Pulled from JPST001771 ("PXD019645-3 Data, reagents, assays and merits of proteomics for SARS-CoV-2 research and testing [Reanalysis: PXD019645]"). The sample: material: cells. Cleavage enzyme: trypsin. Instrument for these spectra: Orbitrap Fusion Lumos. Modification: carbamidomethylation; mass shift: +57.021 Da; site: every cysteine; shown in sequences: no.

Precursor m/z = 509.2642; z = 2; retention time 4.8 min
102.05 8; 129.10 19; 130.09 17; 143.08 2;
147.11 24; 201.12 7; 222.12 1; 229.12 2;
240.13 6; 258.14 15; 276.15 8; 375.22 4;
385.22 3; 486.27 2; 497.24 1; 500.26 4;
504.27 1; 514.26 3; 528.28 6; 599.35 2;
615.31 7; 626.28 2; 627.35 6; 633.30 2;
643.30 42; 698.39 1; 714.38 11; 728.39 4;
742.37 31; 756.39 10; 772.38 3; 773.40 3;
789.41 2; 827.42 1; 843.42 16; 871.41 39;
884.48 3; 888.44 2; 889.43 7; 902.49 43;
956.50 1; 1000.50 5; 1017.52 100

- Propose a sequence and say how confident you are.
  1. DLREEVEK | 99%

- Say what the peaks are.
  147.11  y1+
276.15  y2+
375.22  y3+
504.27  y4+
633.30  y5+
789.41  y6+
902.49  y7+
229.12  b2+
385.22  b3+
514.26  b4+
643.30  b5+
742.37  b6+
871.41  b7+
129.10  y1-H2O+
130.09  y1-NH3+
258.14  y2-H2O+
772.38  y6-NH3+
884.48  y7-H2O+
497.24  b4-NH3+
626.28  b5-NH3+
201.12  a2+
486.27  a4+
615.31  a5+
714.38  a6+
843.42  a7+
500.26  precursor-H2O++
1017.52  precursor+
528.28  internal LREE
102.05  imm. E

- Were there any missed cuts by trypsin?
  1 missed, following R3.

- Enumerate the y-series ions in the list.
  y1, y2, y3, y4, y5, y6 and y7.